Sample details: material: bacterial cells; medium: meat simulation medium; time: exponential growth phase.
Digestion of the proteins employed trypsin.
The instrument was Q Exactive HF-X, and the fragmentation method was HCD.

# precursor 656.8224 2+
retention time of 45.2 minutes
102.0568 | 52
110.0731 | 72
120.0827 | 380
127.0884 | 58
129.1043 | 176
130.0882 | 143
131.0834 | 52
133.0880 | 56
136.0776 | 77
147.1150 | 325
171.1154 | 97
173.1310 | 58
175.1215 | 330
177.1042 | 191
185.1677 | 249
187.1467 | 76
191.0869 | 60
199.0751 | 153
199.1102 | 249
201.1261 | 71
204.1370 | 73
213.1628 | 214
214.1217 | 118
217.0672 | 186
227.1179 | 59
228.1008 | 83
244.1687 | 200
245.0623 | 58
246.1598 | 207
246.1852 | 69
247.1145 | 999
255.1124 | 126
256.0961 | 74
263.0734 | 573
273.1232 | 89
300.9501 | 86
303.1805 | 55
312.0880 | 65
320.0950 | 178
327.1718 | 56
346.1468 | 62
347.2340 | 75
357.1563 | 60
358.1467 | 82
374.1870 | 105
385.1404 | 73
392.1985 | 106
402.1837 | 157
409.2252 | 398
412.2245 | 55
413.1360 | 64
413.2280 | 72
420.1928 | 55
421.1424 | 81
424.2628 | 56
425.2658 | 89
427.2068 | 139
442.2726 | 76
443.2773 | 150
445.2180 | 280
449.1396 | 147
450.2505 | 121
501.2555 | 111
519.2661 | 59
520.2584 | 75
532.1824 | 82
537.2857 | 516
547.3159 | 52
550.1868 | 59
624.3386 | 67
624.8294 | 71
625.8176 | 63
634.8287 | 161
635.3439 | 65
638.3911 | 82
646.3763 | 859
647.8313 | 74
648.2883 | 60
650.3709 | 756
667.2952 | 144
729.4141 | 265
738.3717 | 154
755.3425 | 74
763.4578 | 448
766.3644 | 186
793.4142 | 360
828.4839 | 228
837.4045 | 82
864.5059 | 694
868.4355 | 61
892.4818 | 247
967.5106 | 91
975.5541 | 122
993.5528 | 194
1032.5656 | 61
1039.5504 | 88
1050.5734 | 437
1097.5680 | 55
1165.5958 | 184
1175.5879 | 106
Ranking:
1. M[+15.9949]DGETLLQYAR [99%]
Modifications: oxidation on M1
Formula: C55H89N15O20S
Precursor error: +13.2 ppm
Share of listed intensity explained: 36%
Bond coverage: 10 of 10
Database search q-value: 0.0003
Order not fixed by the main ion series: none
Peaks accounted for:
  102.0568 imm. E
  136.0776 imm. Y
  175.1215 y1
  199.0751 b2-CH4SO
  245.0623 b2-H2O
  246.1598 y2
  256.0961 b3-CH4SO
  263.0734 b2
  320.0950 b3
  385.1404 b4-CH4SO
  392.1985 y3-NH3
  409.2252 y3
  421.1424 a4
  449.1396 b4
  520.2584 y4-NH3
  532.1824 b5-H2O
  537.2857 y4
  550.1868 b5
  650.3709 y5
  763.4578 y6
  864.5059 y7
  993.5528 y8
  1032.5656 y9-H2O
  1050.5734 y9
  1165.5958 y10